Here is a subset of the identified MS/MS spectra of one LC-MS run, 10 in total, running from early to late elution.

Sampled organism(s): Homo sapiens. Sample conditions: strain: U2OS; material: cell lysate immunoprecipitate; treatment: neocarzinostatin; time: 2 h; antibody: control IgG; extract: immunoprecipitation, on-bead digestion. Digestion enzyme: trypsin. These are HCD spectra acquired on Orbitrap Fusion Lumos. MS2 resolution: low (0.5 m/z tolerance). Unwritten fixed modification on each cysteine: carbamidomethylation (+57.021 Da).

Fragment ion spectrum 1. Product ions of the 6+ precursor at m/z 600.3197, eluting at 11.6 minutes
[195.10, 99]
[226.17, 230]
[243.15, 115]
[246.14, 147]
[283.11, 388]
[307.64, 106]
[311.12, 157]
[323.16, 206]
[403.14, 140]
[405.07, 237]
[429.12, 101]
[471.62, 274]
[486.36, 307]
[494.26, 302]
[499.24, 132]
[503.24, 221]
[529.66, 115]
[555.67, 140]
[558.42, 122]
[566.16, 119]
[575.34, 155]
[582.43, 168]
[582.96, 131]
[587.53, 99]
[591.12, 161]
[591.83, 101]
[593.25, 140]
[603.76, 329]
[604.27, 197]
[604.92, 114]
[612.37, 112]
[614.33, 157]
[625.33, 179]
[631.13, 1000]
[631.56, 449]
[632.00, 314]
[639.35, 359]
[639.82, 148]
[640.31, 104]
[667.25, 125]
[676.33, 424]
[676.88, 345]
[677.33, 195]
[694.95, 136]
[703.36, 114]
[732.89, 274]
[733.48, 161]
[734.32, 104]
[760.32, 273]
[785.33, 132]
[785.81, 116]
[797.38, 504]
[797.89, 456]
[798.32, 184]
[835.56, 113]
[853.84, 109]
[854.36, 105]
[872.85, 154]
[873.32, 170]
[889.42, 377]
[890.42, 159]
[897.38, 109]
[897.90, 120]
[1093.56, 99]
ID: LKHQKEAEEEELEIPPQYQAGGSGIHRPVAKK
Estimated confidence: 90%
Modifications: none
Elemental formula: C158H254N46O50
Precursor error: -0.0 ppm
Bond coverage: 8 of 31
Neutral mass: 3595.875 Da
Fragment matches:
603.76 y12 2+
631.13 y18 3+
639.35 y13 2+
676.33 b11 2+
732.89 b12 2+
797.38 b13 2+
835.56 y7 or b7
897.90 y17 2+
1093.56 b9

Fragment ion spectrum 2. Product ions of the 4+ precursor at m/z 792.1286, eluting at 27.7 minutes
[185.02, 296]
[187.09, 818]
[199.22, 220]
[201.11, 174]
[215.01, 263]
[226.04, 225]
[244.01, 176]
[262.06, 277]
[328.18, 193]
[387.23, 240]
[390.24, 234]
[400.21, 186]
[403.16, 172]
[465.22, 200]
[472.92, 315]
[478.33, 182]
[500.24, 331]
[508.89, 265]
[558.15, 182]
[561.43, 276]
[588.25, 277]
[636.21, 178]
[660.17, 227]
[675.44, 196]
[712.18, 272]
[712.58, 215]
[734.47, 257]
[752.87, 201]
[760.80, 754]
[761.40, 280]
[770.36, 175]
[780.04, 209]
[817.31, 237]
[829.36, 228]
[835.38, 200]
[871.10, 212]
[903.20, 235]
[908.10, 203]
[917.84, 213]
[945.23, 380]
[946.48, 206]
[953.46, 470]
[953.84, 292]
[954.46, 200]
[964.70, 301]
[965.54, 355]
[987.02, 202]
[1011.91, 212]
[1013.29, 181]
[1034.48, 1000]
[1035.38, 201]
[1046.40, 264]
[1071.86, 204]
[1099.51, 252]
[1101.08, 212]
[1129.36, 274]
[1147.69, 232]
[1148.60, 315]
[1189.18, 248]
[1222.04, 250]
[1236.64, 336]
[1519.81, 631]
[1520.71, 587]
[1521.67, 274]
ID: NKDSGSDTASAIIPSTTPSVDSDDESVVKDK
Estimated confidence: 90%
Modifications: none
Elemental formula: C129H213N35O57
Precursor error: +0.3 ppm
Bond coverage: 10 of 30
Neutral mass: 3164.485 Da
Fragment matches:
215.01 a2
226.04 b2-NH3
262.06 y2
390.24 y3
403.16 b8 2+ or y7 2+
561.43 y10 2+
588.25 y5
636.21 y18 3+
675.44 y6
712.18 y13 2+
760.80 y14 2+
953.46 y18 2+
965.54 b20 2+
1034.48 y9 or b11
1147.69 b12
1236.64 y11
1519.81 y14
1520.71 y14 iso1

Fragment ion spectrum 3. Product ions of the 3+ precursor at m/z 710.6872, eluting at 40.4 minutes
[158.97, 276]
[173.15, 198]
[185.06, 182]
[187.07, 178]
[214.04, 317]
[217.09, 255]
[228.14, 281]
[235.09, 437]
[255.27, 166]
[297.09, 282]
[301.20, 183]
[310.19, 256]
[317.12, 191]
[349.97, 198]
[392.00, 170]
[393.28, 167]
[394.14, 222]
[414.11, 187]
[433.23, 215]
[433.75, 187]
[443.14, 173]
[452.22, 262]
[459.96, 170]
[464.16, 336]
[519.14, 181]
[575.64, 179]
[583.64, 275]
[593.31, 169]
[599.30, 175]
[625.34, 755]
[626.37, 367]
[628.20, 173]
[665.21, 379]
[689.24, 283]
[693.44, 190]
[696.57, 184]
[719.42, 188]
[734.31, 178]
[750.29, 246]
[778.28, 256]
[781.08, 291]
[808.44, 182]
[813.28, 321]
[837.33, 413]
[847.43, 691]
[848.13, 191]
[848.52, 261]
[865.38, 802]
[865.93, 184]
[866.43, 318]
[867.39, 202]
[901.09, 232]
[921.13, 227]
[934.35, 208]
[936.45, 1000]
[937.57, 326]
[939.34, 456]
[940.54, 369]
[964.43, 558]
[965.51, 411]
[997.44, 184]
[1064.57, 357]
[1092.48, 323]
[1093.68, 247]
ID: GSYRGGSISVQVNSIKFDSE
Estimated confidence: 99%
Modifications: none
Elemental formula: C91H144N26O33
Precursor error: +0.4 ppm
Bond coverage: 10 of 19
Neutral mass: 2129.040 Da
Fragment matches:
235.09 y2
349.97 y3
433.23 b9 2+
464.16 b4
583.64 y10 2+
625.34 y5
626.37 y5 iso1
665.21 b7
750.29 a8
778.28 b8
865.38 b9
939.34 y8
964.43 b10
965.51 b10 iso1
1092.48 b11

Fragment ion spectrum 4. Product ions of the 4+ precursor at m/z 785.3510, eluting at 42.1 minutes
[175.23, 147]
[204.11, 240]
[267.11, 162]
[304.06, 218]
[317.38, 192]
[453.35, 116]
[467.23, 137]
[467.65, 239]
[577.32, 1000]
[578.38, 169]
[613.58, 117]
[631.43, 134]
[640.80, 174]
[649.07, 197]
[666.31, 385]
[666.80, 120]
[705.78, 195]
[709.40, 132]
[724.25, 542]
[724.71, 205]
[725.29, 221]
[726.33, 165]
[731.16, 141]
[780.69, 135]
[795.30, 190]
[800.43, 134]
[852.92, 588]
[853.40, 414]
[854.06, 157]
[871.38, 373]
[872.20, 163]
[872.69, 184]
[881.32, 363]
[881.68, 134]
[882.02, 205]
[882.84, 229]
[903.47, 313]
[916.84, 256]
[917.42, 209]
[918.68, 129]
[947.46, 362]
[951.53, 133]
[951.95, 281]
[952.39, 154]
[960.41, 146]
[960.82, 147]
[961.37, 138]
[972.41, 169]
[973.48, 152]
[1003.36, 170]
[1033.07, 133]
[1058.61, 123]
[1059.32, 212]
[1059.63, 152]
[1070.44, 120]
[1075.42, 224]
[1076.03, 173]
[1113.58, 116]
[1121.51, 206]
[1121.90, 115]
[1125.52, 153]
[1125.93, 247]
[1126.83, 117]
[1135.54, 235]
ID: LRRPSPPEPWDEEDGASCSTFFGSEER
Estimated confidence: 99%
Modifications: only the fixed ones
Elemental formula: C134H196N38O48S
Precursor error: -1.1 ppm
Bond coverage: 15 of 26
Neutral mass: 3137.375 Da
Fragment matches:
175.23 y1
304.06 y2
467.23 b8 2+
577.32 y5
578.38 y5 iso1
666.31 b11 2+
724.25 y6
731.16 b12 2+
795.30 b13 2+
852.92 b14 2+
871.38 y7
872.20 y7 iso1
881.32 b15 2+
916.84 b16 2+
960.41 b17 2+
972.41 y8
1059.32 y9

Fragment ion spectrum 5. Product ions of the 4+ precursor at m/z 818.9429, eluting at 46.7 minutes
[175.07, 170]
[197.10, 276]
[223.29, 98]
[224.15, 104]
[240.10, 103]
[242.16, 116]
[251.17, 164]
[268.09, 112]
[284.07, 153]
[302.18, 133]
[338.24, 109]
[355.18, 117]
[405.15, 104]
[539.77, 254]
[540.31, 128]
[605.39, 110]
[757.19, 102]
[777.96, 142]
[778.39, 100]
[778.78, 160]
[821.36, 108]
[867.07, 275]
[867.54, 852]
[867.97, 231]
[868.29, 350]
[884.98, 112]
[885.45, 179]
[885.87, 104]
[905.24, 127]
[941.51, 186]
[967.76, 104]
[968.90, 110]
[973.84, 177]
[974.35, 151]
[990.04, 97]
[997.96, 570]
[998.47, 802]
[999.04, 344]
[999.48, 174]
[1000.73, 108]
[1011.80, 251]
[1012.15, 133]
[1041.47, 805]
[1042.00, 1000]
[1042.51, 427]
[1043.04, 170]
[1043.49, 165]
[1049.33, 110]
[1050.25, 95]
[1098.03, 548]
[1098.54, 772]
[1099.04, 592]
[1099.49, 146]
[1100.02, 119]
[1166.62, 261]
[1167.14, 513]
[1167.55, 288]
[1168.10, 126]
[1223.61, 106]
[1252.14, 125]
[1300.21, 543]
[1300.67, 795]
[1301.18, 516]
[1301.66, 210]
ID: KLISTMPGIHLSPEQQQQQLQSLREQVR
Estimated confidence: 99%
Modifications: none
Elemental formula: C140H238N44O44S
Precursor error: -1.0 ppm
Bond coverage: 12 of 27
Neutral mass: 3271.742 Da
Fragment matches:
175.07 y1
224.15 b2-H2O
242.16 b2
355.18 b3
539.77 b10 2+
757.19 y12 2+
778.39 y19 3+
867.54 y22 3+
885.45 y14 2+
941.51 b9
973.84 y25 3+
998.47 y16 2+
1042.00 y17 2+
1098.54 y18 2+
1166.62 y19 2+
1223.61 y20 2+
1252.14 y21 2+
1300.67 y22 2+

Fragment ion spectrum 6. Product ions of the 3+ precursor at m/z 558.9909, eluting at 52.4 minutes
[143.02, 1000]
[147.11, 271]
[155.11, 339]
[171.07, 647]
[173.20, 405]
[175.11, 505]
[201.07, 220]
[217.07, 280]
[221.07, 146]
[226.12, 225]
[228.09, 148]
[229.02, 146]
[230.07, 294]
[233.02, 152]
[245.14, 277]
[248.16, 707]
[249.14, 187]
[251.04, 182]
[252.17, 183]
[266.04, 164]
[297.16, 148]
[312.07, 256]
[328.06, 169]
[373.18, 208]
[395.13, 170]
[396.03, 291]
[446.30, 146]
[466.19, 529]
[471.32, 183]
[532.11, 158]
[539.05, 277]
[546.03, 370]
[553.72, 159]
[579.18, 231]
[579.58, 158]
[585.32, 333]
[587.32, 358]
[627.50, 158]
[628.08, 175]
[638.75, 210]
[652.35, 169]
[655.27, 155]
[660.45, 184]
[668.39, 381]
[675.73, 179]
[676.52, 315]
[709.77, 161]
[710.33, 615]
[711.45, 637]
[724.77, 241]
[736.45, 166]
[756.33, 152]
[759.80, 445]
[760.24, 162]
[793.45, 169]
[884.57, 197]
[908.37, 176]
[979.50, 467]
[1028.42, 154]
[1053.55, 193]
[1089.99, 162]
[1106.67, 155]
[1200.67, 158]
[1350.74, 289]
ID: VAGPPFKANTLIAFTK
Estimated confidence: 99%
Modifications: none
Elemental formula: C80H127N19O20
Precursor error: +0.2 ppm
Bond coverage: 11 of 15
Neutral mass: 1673.951 Da
Fragment matches:
143.02 a2
147.11 y1
171.07 b2
228.09 b3
230.07 y2-H2O
248.16 y2
297.16 a4
395.13 y3
466.19 y4
553.72 y10 2+
579.18 y5
627.50 y11 2+
675.73 y12 2+
724.77 y13 2+
793.45 y7
1106.67 y10
1350.74 y12

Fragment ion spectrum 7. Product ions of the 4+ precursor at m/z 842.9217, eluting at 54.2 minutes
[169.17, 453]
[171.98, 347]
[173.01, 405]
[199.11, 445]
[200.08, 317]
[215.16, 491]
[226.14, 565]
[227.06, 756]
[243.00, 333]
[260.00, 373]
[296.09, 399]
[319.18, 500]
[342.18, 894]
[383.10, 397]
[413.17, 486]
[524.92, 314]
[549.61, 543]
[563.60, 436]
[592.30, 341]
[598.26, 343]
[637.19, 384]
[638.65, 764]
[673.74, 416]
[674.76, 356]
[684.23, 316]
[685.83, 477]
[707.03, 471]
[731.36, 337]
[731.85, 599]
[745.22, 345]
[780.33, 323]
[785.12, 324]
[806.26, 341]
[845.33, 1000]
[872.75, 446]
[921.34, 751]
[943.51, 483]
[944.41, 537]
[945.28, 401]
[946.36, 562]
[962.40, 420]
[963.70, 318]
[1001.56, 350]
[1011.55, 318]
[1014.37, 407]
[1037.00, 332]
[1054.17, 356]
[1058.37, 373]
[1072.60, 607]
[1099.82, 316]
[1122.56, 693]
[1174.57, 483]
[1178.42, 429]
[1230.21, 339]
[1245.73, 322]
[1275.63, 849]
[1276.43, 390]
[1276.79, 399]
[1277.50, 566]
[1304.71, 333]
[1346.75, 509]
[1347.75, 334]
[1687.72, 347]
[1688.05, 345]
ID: MKEEQVQGPVELLSIPEDAPEKDWTSREK
Estimated confidence: 90%
Modifications: none
Elemental formula: C146H234N38O51S
Precursor error: -0.9 ppm
Bond coverage: 10 of 28
Neutral mass: 3367.658 Da
Fragment matches:
260.00 b2 or b4 2+
563.60 y14 3+ or b10 2+
745.22 b6
785.12 b14 2+
806.26 y6
921.34 y7
944.41 y16 2+
1122.56 y19 2+
1178.42 y9
1275.63 y10
1346.75 y11
1347.75 y11 iso1
1687.72 y14

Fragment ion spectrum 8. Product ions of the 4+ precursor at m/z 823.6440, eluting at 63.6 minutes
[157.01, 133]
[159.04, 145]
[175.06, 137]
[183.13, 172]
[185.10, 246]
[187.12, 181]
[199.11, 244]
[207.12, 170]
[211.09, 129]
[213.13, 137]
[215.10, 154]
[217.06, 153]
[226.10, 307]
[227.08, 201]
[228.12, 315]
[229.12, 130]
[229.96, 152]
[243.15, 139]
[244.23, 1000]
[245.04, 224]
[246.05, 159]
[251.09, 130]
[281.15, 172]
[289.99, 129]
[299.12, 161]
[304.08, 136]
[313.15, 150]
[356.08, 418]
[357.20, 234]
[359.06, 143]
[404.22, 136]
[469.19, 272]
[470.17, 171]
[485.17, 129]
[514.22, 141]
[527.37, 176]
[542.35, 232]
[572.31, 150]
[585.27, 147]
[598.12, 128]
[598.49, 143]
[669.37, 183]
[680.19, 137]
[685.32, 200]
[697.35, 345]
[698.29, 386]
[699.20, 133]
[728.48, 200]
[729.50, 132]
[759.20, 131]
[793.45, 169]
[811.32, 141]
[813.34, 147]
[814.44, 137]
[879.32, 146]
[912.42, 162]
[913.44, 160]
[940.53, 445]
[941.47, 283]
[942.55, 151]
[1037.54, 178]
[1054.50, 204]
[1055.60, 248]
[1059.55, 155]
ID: VKPEELESFCEGGMLDSDTLNPDWKGIPK
Estimated confidence: 90%
Modifications: only the fixed ones
Elemental formula: C144H223N35O49S2
Precursor error: -0.2 ppm
Bond coverage: 10 of 28
Neutral mass: 3290.547 Da
Fragment matches:
159.04 imm. W
211.09 b2-NH3
226.10 y2-H2O
228.12 b2
244.23 y2
357.20 y3
542.35 y5
728.48 y6
793.45 y14 2+
912.42 b8
940.53 y8
941.47 y8 iso1
1054.50 y9
1059.55 b9

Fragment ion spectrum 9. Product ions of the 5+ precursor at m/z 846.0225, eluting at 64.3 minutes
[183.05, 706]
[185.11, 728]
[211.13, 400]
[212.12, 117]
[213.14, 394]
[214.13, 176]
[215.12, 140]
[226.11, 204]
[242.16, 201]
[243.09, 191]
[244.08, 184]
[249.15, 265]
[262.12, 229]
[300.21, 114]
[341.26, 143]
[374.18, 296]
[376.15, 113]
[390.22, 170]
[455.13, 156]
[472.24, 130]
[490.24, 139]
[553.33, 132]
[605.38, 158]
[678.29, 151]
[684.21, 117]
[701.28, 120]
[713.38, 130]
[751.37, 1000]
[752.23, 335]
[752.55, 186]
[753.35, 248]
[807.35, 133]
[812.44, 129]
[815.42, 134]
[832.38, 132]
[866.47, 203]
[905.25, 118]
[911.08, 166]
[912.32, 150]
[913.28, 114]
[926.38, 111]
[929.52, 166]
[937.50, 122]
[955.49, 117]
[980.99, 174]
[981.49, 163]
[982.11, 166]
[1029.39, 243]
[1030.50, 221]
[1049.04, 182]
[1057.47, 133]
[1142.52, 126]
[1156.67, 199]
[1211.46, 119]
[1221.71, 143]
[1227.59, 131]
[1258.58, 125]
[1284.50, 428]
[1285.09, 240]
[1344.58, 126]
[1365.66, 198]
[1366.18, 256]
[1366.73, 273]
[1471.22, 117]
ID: VLQNGGDKLETMPLYLEDDIRPDIKDDIYDPTYKDK
Estimated confidence: 99%
Modifications: none
Elemental formula: C187H293N45O64S
Precursor error: -0.4 ppm
Bond coverage: 17 of 35
Neutral mass: 4225.076 Da
Fragment matches:
185.11 a2
213.14 b2
262.12 y2
341.26 b3
376.15 y6 2+
390.22 y3
455.13 b4
553.33 y4
684.21 b7
751.37 y6
752.23 y6 iso1
807.35 y13 2+
812.44 b8
866.47 y7
911.08 y22 3+
980.99 y24 3+
1029.39 y8
1057.47 b19-H2O 2+
1142.52 y9
1227.59 y20 2+
1284.50 y21 2+
1365.66 y22 2+ or b13-H2O
1366.73 b13-NH3
1471.22 y24 2+

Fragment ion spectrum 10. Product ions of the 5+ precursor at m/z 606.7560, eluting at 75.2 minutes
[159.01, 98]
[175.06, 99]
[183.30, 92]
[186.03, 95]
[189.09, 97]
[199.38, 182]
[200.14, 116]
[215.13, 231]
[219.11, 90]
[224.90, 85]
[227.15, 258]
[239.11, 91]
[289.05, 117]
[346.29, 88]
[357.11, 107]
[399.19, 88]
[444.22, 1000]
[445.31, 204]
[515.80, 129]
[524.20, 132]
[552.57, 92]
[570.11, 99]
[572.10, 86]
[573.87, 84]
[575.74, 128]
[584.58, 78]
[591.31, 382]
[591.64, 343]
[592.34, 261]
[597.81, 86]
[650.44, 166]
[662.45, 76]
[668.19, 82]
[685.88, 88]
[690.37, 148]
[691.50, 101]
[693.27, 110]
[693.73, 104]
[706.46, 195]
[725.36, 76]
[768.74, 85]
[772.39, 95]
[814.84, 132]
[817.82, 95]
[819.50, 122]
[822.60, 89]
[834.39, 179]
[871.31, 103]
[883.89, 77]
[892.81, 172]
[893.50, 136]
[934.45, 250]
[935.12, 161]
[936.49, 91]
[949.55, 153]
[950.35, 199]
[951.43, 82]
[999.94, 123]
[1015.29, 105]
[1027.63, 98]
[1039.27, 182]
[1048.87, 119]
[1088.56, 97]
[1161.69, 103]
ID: ILELLRPDPNTGKVHTLLTVEVFGVIR
Estimated confidence: 90%
Modifications: none
Elemental formula: C139H233N37O38
Precursor error: -0.0 ppm
Bond coverage: 9 of 26
Neutral mass: 3028.744 Da
Fragment matches:
175.06 y1
227.15 b2
444.22 y4
445.31 y4 iso1
591.31 y5
690.37 y6
819.50 y7
883.89 b16-H2O 2+
893.50 b16 2+
935.12 y17 2+
949.55 b17 2+
1161.69 b10 or b21-H2O 2+